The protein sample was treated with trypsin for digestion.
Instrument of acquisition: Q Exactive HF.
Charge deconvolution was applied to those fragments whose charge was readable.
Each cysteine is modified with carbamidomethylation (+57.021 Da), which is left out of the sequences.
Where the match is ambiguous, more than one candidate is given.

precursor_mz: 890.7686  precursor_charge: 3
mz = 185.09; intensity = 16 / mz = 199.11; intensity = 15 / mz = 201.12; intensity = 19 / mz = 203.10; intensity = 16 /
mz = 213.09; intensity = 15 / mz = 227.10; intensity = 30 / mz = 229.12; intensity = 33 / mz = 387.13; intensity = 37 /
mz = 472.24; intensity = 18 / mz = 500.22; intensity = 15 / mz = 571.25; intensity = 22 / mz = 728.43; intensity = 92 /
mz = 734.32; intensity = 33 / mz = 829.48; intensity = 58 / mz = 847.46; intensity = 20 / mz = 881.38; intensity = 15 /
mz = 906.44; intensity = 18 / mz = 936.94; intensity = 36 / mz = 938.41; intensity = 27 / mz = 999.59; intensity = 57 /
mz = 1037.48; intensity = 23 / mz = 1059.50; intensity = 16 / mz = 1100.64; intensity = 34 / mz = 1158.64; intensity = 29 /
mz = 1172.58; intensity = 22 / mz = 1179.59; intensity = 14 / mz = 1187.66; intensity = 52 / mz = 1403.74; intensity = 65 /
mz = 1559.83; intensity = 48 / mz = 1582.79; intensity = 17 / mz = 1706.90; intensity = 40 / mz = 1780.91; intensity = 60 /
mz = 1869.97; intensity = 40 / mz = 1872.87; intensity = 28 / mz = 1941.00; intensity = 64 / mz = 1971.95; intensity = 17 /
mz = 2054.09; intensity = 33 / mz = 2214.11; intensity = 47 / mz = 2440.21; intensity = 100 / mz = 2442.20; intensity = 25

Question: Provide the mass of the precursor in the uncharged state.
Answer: Result 2669.284 Da; calc: (m/z − 1.00728) × 3.

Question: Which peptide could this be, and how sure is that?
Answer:
1. ETPECLAYFGVSESTGLTPEQVKK (prob. 0.99)

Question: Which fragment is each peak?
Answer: 199.11 [internal TP] | 203.10 [a2] | 213.09 [b2-H2O] | 227.10 [internal PE] | 387.13 [internal PEC] | 500.22 [internal PECL] | 728.43 [y6] | 734.32 [internal PECLAY] | 829.48 [y7] | 999.59 [y9] | 1100.64 [y10] | 1187.66 [y11] | 1403.74 [y13] | 1559.83 [y15] | 1706.90 [y16] | 1869.97 [y17] | 1941.00 [y18] | 2054.09 [y19] | 2214.11 [y20] | 2440.21 [y22]

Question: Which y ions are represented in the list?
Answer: y6, y7, y9, y10, y11, y13, y15, y16, y17, y18, y19, y20 and y22.

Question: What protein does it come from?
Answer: Calcium-transporting ATPase (atp2a1, Q642Z0), residues 8 to 31.

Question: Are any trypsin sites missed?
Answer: Yes: after K23 (1 in all).

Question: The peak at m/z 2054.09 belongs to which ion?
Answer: m/z 2054.09 is due to y19, that is, the last 19 residues (LAYFGVSESTGLTPEQVKK), charge 1+.